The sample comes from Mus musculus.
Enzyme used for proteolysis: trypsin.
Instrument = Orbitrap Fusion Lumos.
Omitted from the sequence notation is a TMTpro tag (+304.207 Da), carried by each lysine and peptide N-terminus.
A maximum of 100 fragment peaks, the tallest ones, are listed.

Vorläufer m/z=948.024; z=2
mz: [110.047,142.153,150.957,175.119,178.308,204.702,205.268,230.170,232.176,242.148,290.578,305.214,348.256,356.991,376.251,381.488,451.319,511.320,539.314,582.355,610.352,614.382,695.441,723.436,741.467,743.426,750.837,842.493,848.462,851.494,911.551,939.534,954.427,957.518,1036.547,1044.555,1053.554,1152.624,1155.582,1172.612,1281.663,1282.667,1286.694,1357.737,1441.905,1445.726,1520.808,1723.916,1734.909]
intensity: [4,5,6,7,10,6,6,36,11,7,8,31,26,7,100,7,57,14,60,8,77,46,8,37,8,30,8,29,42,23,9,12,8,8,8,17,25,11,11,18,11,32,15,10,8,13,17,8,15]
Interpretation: AYALQSDVEYK
Estimated probability: 99%
Modified residues: only the fixed ones; Formula: C74[13C]14H137N15[15N]4O26; Calculated mass: 1894.0333 Da; Intensity explained: 67%; Bonds covered: 10 of 10; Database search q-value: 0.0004; Organism: Mus musculus; Order not shown by the fragments: none
Explained peaks:
b1	376.251
b3	610.352
b2	539.314
y1	451.319
y2	614.382
b4	723.436
tag ion	305.214
y3	743.426
y4	842.493
a1	348.256
b7	1053.554
b5	851.494
y7	1172.612
y6	1044.555
a2	511.320
b9	1281.663
b8	1152.624
y7-NH3	1155.582
a3	582.355
a4	695.441
y5	957.518
internal LQ	242.148